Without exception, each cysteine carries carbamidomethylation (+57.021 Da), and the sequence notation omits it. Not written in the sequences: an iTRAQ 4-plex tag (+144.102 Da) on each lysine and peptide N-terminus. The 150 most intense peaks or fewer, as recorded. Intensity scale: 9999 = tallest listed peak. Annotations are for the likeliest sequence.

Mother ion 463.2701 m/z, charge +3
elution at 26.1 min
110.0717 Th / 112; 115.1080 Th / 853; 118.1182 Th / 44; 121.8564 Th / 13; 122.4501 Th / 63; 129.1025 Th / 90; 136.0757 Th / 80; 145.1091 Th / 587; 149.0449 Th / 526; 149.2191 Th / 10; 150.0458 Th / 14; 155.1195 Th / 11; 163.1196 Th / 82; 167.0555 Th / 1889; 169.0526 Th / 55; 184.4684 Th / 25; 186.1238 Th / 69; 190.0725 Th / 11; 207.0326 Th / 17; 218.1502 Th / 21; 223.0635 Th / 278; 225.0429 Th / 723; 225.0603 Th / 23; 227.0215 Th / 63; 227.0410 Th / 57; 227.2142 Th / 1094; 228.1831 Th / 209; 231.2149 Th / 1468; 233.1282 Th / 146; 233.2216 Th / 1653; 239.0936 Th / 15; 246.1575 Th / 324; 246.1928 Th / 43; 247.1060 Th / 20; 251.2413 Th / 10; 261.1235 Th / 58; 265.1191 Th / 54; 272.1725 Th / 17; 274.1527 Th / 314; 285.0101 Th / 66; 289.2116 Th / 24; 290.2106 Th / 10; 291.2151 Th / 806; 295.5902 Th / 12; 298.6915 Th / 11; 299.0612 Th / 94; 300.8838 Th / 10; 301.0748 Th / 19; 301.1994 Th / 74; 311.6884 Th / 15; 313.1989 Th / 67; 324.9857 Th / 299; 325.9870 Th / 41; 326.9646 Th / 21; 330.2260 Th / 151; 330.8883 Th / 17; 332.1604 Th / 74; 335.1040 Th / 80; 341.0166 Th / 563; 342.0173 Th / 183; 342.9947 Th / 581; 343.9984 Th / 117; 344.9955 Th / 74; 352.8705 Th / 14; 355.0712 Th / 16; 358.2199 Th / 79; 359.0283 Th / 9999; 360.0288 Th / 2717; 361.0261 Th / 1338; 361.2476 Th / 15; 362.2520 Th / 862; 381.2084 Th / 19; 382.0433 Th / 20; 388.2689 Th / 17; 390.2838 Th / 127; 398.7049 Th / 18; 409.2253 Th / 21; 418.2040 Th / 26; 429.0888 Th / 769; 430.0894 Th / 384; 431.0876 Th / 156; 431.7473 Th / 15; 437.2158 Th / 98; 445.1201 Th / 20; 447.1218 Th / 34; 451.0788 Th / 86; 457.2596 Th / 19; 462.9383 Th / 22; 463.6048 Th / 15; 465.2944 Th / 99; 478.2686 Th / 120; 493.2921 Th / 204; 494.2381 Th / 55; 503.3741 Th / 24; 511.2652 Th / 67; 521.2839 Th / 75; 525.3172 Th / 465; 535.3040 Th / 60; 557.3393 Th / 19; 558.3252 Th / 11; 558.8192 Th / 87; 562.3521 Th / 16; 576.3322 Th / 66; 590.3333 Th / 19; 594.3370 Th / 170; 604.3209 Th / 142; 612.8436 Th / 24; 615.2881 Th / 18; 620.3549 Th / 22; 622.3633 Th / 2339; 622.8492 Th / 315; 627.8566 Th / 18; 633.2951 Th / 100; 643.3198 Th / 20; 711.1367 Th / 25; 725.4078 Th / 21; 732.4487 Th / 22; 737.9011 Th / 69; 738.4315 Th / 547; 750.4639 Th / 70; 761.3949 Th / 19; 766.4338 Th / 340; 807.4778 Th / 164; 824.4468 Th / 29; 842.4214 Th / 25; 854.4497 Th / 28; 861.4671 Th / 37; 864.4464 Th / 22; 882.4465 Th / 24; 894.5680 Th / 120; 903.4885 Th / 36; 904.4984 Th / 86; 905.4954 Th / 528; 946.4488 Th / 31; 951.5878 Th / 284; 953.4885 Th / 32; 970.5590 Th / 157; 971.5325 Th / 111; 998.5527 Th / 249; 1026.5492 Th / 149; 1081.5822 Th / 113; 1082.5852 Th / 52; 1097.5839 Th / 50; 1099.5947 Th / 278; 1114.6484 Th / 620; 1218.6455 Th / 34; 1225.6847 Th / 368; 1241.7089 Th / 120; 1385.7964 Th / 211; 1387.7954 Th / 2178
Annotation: 622.36: y4, 1387.80: precursor, 362.25: y2, 115.11: tag reporter, 291.22: y1, 1114.65: y7, 145.11: whole tag, 525.32: y3, 766.43: b4, 246.16: a1, 274.15: b1, 951.59: y6, 998.55: a6, 1026.55: b6, 894.57: y5, 437.22: b2, 136.08: imm Y, 494.24: b3, 1097.58: b7, 311.69: y4++
First choice: EYGKPYAK
Probability: 0.99
Molecular formula: C57[13C]9H102N13[15N]3O16
Calculated monoisotopic mass: 1386.7873 Da
Error: +0.9 ppm
Cleavages seen: 7 of 7
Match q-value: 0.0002
Neutral mass: 1386.788 Da

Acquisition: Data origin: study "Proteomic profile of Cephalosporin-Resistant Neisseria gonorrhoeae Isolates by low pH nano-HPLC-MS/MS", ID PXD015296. Source organism: Neisseria gonorrhoeae. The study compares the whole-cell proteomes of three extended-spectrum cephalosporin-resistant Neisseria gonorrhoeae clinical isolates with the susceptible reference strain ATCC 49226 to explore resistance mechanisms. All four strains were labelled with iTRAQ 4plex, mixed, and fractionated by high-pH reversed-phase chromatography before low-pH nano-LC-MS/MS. Experimental condition: material: cells; medium: GC agar; time: 20 h growth; extract: whole-cell lysate, tryptic peptides; itraq channels: reference strain ATCC 49226 (114) and three cephalosporin-resistant clinical isolates (115, 116, 117). Proteolysis: trypsin. Acquisition instrument: Q Exactive.